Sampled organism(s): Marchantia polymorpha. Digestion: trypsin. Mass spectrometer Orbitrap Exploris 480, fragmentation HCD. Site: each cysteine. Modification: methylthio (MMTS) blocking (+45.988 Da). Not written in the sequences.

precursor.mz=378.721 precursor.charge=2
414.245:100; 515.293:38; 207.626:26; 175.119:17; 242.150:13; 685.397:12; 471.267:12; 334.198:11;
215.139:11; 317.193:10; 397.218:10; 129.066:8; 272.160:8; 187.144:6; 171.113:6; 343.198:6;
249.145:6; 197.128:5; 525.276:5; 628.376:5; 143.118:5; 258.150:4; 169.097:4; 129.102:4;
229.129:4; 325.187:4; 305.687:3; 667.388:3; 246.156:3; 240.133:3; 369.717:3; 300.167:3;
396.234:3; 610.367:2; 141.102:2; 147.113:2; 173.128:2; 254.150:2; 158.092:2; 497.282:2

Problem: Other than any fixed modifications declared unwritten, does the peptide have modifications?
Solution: None.

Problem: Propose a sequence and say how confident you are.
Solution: {"AGLTPAAR": "confident, 99%"}

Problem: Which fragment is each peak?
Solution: 175.119 (y1), 246.156 (y2), 317.193 (y3), 414.245 (y4), 207.626 (y4^2), 515.293 (y5), 258.150 (y5^2), 628.376 (y6), 685.397 (y7), 129.066 (b2), 242.150 (b3), 343.198 (b4), 158.092 (y1-17), 229.129 (y2-17), 300.167 (y3-17), 396.234 (y4-18), 397.218 (y4-17), 497.282 (y5-18), 249.145 (y5-18^2), 610.367 (y6-18), 305.687 (y6-18^2), 667.388 (y7-18), 334.198 (y7-18^2), 325.187 (b4-18), 369.717 (precursor-18^2), 141.102 (int PA-28), 143.118 (int GL-28), 169.097 (int PA), 171.113 (int GL), 187.144 (int LT-28), 197.128 (int LT-18), 215.139 (int LT), 240.133 (int PAA), 254.150 (int GLT-18), 272.160 (int GLT)

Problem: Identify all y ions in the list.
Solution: y1, y2, y3, y4, y5, y6 and y7.

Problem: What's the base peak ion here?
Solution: mz=414.245; ion=y4; description=the last 4 residues (PAAR), charge 1+